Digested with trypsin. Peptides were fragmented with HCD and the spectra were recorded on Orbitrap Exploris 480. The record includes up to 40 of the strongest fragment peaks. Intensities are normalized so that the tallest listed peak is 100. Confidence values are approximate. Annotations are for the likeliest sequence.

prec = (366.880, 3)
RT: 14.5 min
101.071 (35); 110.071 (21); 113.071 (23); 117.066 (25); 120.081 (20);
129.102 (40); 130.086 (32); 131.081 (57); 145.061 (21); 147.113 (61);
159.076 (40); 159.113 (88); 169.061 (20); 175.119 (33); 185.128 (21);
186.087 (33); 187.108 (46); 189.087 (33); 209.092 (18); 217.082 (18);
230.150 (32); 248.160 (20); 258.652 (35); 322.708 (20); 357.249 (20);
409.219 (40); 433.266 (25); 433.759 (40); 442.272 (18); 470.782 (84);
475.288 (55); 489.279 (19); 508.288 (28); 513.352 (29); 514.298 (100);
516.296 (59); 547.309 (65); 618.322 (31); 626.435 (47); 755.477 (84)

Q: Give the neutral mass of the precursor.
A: Subtract 1.00728 from the m/z and multiply the result by 3: 1097.618 Da.

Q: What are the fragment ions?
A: 147.113 = y1 | 357.249 = y3 | 513.352 = y4 | 626.435 = y5 | 755.477 = y6 | 442.272 = y7^2 | 470.782 = y8^2 | 514.298 = y9^2 | 159.076 = b2 | 129.102 = y1-H2O | 130.086 = y1-NH3 | 433.266 = y7-H2O^2 | 433.759 = y7-NH3^2 | 131.081 = a2 | 117.066 = SG-CO internal | 145.061 = SG internal | 186.087 = GQ internal | 101.071 = imm(Q)

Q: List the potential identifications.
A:
1. ASGQEIRPLK (prob. 99%)